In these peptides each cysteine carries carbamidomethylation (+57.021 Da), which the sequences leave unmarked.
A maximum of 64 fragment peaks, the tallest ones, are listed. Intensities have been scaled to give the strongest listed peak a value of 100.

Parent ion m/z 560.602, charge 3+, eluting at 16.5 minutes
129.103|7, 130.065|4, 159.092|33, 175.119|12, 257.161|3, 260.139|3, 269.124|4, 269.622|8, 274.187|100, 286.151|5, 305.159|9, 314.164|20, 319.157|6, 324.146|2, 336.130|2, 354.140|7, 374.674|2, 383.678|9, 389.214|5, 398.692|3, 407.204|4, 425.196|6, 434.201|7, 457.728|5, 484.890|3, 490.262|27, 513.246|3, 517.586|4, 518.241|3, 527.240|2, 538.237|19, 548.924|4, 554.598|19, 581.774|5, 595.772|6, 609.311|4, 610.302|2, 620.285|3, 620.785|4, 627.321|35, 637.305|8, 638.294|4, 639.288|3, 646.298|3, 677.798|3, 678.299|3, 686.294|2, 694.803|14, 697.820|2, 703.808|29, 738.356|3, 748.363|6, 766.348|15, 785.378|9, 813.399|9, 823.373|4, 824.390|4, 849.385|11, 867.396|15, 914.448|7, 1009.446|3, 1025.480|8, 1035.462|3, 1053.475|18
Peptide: ERHDVETWHTDVR
Estimated probability: 99%
Close rivals: none
Mods: none
Matched intensity: 89%
Bonds covered: 11 of 12
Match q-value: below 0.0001
From protein: oligopeptidase A (prlC, A0A6L9JNL0)
Precursor neutral mass: 1678.784 Da
Stretches of unproven order: H3-D4
Annotated peaks:
ion	m/z
y2	274.187
y5	627.321
imm W	159.092
b11^2	703.808
y4	490.262
y5^2	314.164
b4	538.237
precursor-H2O^3	554.598
b8	1053.475
b7	867.396
b6	766.348
b11-H2O^2	694.803
y1	175.119
b7-H2O	849.385
y5-H2O^2	305.159
b6^2	383.678
y6	813.399
y8-H2O	1025.480
b4^2	269.622
b5	637.305
b7^2	434.201
internal HTD	354.140
y7	914.448
b5^2	319.157
b7-H2O^2	425.196
b9^2	595.772
y7^2	457.728
y3	389.214
b2	286.151
y12^3	517.586
y6^2	407.204
y5-H2O	609.311
b2-NH3	269.124
y10-NH3^2	620.785
b5-NH3	620.285
a6	738.356
b8-H2O^2	518.241
b8-H2O	1035.462
y6-NH3^2	398.692
y8-H2O^2	513.246
b10^2	646.298
y2-NH3	257.161
internal HTD-H2O	336.130
b6-H2O^2	374.674
internal WH	324.146
y11^2	697.820
b8^2	527.240

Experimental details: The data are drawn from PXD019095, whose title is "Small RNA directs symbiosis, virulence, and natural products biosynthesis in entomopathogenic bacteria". The sample under study is from Photorhabdus laumondii. Digestion was done with trypsin. The mass spectrometer used for acquisition was Q Exactive.